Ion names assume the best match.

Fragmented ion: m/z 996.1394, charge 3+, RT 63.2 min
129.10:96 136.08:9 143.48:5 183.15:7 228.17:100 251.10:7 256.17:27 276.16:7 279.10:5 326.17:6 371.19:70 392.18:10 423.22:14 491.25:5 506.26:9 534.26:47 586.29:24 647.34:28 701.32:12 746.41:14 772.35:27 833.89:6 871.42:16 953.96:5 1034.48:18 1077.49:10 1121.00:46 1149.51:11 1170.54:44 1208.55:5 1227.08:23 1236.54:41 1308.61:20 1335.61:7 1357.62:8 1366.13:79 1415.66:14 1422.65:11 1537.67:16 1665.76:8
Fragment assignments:
276.16: y2 +EK
423.22: y3 +F
586.29: y4 +Y
701.32: y5 +D
772.35: y6 +A
871.42: y7 +V
1034.48: y8 +Y
1149.51: y9 +D
1236.54: y10 +S
1335.61: y11 +V
1422.65: y12 +S
1537.67: y13 +D
1665.76: y14 +K
953.96: y17++ +GAL
1077.49: y19++ +C(cam)S
1121.00: y20++ +S
1170.54: y21++ +V
1227.08: y22++ +L
1308.61: y23++ +Y
1366.13: y24++ +D
1415.66: y25++ +V
256.17: b2 +(cam)-VV
371.19: b3 +D
534.26: b4 +Y
647.34: b5 +L
746.41: b6 +V
1357.62: y24-NH3++
129.10: a1
228.17: a2
506.26: a4
251.10: int(DY-CO)
279.10: int(DY)
392.18: int(DYL)
491.25: int(VDYL)
136.08: imm Y
Peptide call: (cam)-VVDYLVSC(cam)SGALKDSVSDYVADYFEK (strong)
Theoretical neutral mass: 2985.3954 Da
Error: +0.3 ppm
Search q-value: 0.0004
Protein: Condensin complex subunit 1 (dpy-28, Q9U2M1)
Residues: 109-134
Residues whose order the peaks leave open: C8-S9, G10-L12, E25-K26

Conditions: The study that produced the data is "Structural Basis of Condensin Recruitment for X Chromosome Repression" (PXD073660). The sample is from Caenorhabditis elegans. Experimental condition: treatment: BS3 cross-linking; dose: 0.5 mM BS3; extract: in-gel trypsin digest of cross-linked bands. Proteins were digested with trypsin. Acquisition was done on Orbitrap Ascend.